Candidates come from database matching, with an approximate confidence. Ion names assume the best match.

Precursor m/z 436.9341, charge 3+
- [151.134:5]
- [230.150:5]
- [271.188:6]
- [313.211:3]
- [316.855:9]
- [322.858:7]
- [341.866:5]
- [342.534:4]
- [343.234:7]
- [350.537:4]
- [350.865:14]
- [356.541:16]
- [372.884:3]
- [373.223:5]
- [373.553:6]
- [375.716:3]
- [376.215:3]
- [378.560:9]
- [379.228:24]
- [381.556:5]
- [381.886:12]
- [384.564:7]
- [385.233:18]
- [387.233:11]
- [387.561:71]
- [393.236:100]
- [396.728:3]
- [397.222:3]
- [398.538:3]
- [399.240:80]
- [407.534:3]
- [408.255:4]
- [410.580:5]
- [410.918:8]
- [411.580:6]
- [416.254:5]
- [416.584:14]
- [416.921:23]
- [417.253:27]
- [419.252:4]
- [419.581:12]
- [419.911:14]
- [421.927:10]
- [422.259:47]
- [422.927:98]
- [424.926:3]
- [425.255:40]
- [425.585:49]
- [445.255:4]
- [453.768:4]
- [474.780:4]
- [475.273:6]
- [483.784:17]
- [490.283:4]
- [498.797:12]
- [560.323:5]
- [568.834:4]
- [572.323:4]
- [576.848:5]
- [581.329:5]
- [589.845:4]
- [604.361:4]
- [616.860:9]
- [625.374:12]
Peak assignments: [(498.80, "y7++"), (576.85, "y8++ +R"), (313.21, "b2 +RR"), (396.73, "b5++ +HWR"), (474.78, "b6++ +R"), (343.23, "y3-H2O"), (490.28, "y7-NH3++")]
Putative peptide: RRHWRRTKL
Posterior probability: 90%
Modified residues: none | Formula: C57H97N25O11 | Calculated mass: 1307.7799 Da | Mass error: +0.4 ppm | Cleavages seen: 4 of 8

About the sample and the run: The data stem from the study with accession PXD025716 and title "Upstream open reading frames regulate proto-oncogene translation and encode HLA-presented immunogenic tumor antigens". The sample originates from Homo sapiens. Recorded for this sample: material: CD34-enriched hematopoietic progenitor cells from mobilized blood; clinical group: benign (no hematological malignancy); extract: HLA class I peptides (W6/32 immunoaffinity); method: nano-LC-MS/MS, Orbitrap Fusion Lumos, CID, positive. The peptides went into the measurement without being digested by a protease. Fragmentation method: CID.